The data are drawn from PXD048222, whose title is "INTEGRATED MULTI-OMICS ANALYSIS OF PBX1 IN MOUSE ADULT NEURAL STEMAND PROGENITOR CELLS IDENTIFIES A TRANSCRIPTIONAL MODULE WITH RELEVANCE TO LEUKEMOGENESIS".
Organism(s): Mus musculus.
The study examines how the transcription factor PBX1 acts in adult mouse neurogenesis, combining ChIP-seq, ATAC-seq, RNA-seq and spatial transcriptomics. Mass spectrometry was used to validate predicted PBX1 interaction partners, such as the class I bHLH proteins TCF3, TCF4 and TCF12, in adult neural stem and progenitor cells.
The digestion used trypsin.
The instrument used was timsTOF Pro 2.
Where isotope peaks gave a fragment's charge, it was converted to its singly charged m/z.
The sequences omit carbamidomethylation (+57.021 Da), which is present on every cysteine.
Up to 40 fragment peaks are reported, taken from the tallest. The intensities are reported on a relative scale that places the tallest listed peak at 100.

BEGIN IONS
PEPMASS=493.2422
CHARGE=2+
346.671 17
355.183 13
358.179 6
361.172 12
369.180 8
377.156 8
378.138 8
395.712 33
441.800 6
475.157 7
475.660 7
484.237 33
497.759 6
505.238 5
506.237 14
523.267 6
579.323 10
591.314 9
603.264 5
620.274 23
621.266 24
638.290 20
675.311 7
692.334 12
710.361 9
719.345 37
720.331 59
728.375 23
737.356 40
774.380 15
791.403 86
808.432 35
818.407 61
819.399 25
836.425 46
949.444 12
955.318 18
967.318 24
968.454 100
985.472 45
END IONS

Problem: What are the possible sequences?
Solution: QEHKDVVM
P(correct): 0.99

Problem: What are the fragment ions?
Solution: b6²⁺ (369.180); b3-H2O (377.156); b3-NH3 (378.138); p-H2O²⁺ (484.237); b4-NH3 (506.237); b4 (523.267); y5 (591.314); b5-H2O (620.274); b5-NH3 (621.266); b5 (638.290); y6-H2O (710.361); b6-H2O (719.345); b6-NH3 (720.331); y6 (728.375); b6 (737.356); a7 (808.432); b7-H2O (818.407); b7-NH3 (819.399); b7 (836.425); p (985.472)